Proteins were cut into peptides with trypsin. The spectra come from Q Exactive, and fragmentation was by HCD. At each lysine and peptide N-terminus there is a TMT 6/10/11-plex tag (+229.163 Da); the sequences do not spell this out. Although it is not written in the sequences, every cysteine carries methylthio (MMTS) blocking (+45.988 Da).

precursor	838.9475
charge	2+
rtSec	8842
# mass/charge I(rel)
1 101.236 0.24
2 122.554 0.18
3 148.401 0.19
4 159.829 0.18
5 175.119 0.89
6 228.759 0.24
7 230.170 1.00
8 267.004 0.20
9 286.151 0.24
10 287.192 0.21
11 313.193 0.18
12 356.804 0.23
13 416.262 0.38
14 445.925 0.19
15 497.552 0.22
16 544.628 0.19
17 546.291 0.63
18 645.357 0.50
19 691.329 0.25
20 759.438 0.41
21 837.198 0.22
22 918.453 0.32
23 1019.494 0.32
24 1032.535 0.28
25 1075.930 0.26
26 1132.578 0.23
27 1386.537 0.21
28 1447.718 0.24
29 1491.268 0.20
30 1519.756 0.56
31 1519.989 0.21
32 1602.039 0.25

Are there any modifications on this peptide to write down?
No, there is none to report.

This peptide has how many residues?
13 residues in total.

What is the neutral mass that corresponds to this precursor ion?
Evaluating 2 × (m/z − 1.00728) gives 1675.880 Da.

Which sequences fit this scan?
GMQVGTDTLEIQR
Probability correct: 99%
Runners-up: none found

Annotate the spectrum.
y1 175.119, y3 416.262, y6 759.438, y9 1032.535, b1 287.192, b3 546.291, b4 645.357, b7 918.453, b8 1019.494, b9 1132.578, y2-NH3 286.151, whole tag 230.170

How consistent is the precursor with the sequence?
Theory gives m/z 838.9456; the error is then +2.3 ppm.

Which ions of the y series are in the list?
y1, y3, y6 and y9.

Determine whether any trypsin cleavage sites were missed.
None present.

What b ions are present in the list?
b1, b3, b4, b7, b8 and b9.